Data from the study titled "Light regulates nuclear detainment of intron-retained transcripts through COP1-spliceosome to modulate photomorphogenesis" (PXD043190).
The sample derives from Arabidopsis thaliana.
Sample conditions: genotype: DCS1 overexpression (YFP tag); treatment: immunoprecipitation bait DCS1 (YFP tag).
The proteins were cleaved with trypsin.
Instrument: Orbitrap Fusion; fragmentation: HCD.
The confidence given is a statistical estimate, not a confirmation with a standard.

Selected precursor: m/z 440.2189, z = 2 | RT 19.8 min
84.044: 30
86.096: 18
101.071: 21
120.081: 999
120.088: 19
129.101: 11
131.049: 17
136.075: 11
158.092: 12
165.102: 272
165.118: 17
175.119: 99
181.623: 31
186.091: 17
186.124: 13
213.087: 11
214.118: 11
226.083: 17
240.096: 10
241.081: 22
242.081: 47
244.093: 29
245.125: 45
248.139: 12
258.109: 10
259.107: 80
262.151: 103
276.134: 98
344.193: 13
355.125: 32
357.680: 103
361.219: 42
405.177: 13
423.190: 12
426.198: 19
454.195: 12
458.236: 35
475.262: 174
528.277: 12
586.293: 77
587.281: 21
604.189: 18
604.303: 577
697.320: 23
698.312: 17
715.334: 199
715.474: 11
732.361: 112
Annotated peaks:
175.119 y1 +R
262.151 y2 +S
361.219 y3 +V
475.262 y4 +N
604.303 y5 +E
732.361 y6 +Q
276.134 b2 +FQ
405.177 b3 +E
158.092 y1-NH3
245.125 y2-NH3
344.193 y3-NH3
458.236 y4-NH3
586.293 y5-H2O
587.281 y5-NH3
715.334 y6-NH3
357.680 y6-H2O^2
259.107 b2-NH3
248.139 a2
186.124 int NV-CO
214.118 int NV
226.083 int EN-H2O
240.096 int QE-H2O
244.093 int EN
258.109 int QE
84.044 imm. E-H2O
101.071 imm. Q
120.081 imm. F
Hits:
1. FQENVSR - 0.99
Modified residues: none
Elemental formula: C37H58N12O13
Share of listed intensity explained: 82%
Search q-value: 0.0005
Neutral mass: 878.423 Da